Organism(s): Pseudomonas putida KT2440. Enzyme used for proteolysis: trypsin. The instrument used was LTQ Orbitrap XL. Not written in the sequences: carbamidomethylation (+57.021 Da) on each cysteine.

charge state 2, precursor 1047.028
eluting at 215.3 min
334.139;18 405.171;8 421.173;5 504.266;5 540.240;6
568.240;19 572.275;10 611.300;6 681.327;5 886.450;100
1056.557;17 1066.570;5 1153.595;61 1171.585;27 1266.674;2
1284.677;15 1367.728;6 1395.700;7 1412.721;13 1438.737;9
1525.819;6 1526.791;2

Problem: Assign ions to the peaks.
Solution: b_3+ 334.139; y_4+ 504.266; b_5+ 568.240; PGEVLD internal 611.300; b_6+ 681.327; y_8+ 886.450; y_10+ 1056.557; y_11+ 1171.585; y_12+ 1284.677; y_13-NH3+ 1395.700; y_13+ 1412.721; y_14+ 1525.819

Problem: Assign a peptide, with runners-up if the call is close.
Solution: AFDAYIQIDGIPGEVLDEK
Confidence: 0.99
Runners-up: none

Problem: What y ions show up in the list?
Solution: y4, y8, y10, y11, y12, y13 and y14.

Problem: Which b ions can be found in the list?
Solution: b3, b5 and b6.

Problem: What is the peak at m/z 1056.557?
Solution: The peak at m/z 1056.557 is assigned to y_10+, which represents the last 10 residues (GIPGEVLDEK), charge 1+.